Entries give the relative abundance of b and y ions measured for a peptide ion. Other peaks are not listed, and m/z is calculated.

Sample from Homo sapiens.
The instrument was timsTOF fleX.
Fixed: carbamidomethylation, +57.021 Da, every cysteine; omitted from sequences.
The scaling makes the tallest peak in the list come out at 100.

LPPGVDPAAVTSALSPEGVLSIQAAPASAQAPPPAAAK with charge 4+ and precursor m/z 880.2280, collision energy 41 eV
1176.637 (38) y13+
1176.626 (27) b13+
1115.097 (60) y24++
1105.589 (24) b12+
1079.584 (58) y12+
1071.581 (90) y23++
1018.557 (54) b11+
1008.547 (74) y11+
958.534 (100) y21++
921.515 (35) y10+
917.509 (48) b10+
850.478 (58) y9+
818.441 (37) b9+
723.889 (13) y16++

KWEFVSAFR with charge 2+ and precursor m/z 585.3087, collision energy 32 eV
1041.515 (63) y8+
855.436 (91) y7+
848.430 (51) b7+
777.393 (55) b6+
726.393 (100) y6+

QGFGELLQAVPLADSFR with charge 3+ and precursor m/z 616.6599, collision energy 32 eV
1043.552 (8) b10+
975.526 (41) y9+
944.484 (100) b9+
904.489 (9) y8+
873.446 (25) b8+
805.420 (27) y7+

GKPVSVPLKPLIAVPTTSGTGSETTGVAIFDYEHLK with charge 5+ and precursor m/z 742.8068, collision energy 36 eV
962.968 (100) y18++
951.457 (16) y7+
804.389 (19) y6+
747.385 (55) y13++
568.293 (77) y9++

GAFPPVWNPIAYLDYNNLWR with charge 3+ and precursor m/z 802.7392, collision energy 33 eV
1150.604 (51) b11+
1093.542 (100) y8+
1066.042 (75) y17++
980.458 (48) y7+
869.430 (18) b8+

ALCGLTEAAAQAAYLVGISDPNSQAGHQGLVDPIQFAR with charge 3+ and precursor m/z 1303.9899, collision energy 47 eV
1157.562 (78) b12+
1115.621 (38) y10+
1069.025 (100) y20++
1025.509 (78) y19++
967.995 (59) y18++
958.466 (31) b10+
945.515 (84) y8+
887.429 (54) b9+
862.447 (63) y16++

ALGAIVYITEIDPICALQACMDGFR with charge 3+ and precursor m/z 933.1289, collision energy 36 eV
1328.554 (59) y11+
1259.688 (33) b12+
1168.524 (13) y10+
1144.661 (41) b11+
1137.024 (67) y19++
1097.487 (23) y9+
1055.492 (33) y18++
1031.577 (65) b10+
998.950 (64) y17++
984.403 (100) y8+
948.426 (70) y16++
902.535 (29) b9+
883.905 (18) y15++
856.344 (21) y7+
625.276 (34) y5+